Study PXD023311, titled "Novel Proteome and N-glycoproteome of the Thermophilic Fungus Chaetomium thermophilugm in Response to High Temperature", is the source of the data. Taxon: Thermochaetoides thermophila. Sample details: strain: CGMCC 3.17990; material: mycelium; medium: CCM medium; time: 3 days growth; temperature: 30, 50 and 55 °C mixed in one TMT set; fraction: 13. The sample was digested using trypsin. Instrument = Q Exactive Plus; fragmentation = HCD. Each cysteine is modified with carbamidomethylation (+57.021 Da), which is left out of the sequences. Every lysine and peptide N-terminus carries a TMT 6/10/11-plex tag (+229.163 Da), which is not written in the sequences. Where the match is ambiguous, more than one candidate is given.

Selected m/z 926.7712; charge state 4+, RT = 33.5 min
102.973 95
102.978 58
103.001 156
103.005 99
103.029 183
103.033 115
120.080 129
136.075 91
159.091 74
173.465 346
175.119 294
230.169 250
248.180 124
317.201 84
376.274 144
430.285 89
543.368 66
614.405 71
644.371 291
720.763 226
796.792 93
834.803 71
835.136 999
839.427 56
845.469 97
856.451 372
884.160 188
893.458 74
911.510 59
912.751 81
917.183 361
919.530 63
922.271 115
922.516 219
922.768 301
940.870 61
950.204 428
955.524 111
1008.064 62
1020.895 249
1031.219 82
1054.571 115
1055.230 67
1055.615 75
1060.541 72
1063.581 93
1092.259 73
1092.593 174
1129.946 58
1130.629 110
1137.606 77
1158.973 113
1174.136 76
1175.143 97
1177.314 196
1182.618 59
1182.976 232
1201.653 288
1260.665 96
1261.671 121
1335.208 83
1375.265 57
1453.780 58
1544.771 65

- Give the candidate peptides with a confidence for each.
  SIIAFSAVGSLREEIKPMDFVVPDQIIDR
Posterior probability: 0.90

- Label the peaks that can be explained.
  Imm-F = 120.080; y1 = 175.119; intact tag = 230.169; b1 = 317.201; b2 = 430.285; b3 = 543.368; b4 = 614.405; y5 = 644.371; b16^3+ = 720.763; b18^3+ = 796.792; b19^3+ = 835.136; y7-NH3 = 839.427; b14^2+ = 845.469; y7 = 856.451; b20^3+ = 884.160; b21^3+ = 917.183; p-NH3^4+ = 922.516; p-NH3^4+ isotope = 922.768; b22^3+ = 950.204; y8 = 955.524; y15^2+ = 1008.064; b24^3+ = 1020.895; b25^3+ = 1063.581; y27^3+ = 1092.259; y27^3+ isotope = 1092.593; y28^3+ = 1129.946; b28^3+ = 1177.314; y10 = 1201.653; y21-NH3^2+ = 1335.208; b21^2+ = 1375.265; y13 = 1544.771

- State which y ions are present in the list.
  y1, y5, y7, y8, y10, y13, y15, y27 and y28.

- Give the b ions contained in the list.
  b1, b2, b3, b4, b14, b16, b18, b19, b20, b21, b22, b24, b25 and b28.

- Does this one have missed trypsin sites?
  Count: 1. Location: after R12.